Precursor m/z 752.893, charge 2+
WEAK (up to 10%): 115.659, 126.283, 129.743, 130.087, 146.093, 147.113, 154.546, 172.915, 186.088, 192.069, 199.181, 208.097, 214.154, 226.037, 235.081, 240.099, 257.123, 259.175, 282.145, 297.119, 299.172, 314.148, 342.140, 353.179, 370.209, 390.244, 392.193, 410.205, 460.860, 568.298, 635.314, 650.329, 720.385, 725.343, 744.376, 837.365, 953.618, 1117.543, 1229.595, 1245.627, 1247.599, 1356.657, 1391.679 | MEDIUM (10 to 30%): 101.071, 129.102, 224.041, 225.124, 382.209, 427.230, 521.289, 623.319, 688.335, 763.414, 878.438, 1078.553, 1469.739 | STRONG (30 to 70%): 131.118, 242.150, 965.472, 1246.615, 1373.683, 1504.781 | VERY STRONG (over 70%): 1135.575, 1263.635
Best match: IQQGLSDLEMSRK (99%)
Elemental formula: C62H109N19O22S
Matched intensity: 80%
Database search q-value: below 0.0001
Annotated peaks:
- y11, 1263.635
- y10, 1135.575
- b2, 242.150
- p, 1504.781
- y11-NH3, 1246.615
- y8, 965.472
- y12-H2O, 1373.683
- y6, 763.414
- b2-NH3, 225.124
- y11-H2O²⁺, 623.319
- y1-H2O, 129.102
- y7, 878.438
- y9, 1078.553
- y4, 521.289
- b4, 427.230
- Q immonium, 101.071
- y6²⁺, 382.209
- internal QQ, 257.123
- b4-NH3, 410.205
- b3, 370.209
- y3, 390.244
- y12, 1391.679
- y1, 147.113
- y11-H2O, 1245.627
- y5, 650.329
- internal QGL, 299.172
- internal QG, 186.088
- a2, 214.154
- y10²⁺, 568.298
- b7-NH3, 725.343
- internal QQG, 314.148
- y1-NH3, 130.087
- p-NH3²⁺, 744.376
- b3-NH3, 353.179

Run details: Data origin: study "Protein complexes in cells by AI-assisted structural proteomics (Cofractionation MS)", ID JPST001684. This sample is of Bacillus subtilis subsp. subtilis str. 168 origin. Sample details: strain: 168. The protein sample was treated with trypsin for digestion. Instrument = Q Exactive.